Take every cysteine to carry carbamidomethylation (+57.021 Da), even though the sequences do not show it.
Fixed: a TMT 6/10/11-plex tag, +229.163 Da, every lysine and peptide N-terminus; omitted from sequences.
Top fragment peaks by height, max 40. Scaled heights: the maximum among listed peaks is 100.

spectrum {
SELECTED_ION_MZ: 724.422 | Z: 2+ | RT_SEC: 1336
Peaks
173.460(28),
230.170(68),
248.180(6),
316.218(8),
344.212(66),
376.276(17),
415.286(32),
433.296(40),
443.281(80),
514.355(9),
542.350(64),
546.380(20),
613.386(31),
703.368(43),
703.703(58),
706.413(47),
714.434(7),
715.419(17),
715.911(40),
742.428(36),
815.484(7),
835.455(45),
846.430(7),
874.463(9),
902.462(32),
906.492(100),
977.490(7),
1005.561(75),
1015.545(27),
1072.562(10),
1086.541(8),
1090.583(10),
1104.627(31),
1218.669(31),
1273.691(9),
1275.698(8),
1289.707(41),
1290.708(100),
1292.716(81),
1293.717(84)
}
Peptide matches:
1. NVVAECLGK, confident
Monoisotopic mass: 1446.8270 Da
Matched intensity: 63%
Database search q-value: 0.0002
Stretches of unproven order: none
Ion assignments:
y1	376.276
y2	433.296
y3	546.380
y4	706.413
y5	835.455
y6	906.492
y7	1005.561
y8	1104.627
b1	344.212
b2	443.281
b3	542.350
b4	613.386
b5	742.428
b6	902.462
b7	1015.545
b8	1072.562
a1	316.218
a2	415.286
a3	514.355
a5	714.434
a6	874.463
precursor-H2O(2+)	715.419
precursor-NH3(2+)	715.911
intact tag	230.170

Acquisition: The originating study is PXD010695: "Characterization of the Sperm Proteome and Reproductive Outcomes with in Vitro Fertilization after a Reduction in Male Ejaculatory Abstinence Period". Sample from Homo sapiens. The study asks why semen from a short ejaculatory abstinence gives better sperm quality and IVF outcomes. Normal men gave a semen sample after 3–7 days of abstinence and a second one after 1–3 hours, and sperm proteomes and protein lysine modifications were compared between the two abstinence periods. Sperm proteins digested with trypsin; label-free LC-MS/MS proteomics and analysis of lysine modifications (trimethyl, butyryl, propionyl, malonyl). The sample: material: sperm from semen; clinical group: normal. The proteins had been digested by trypsin. Instrument = Orbitrap Fusion; fragmentation = HCD.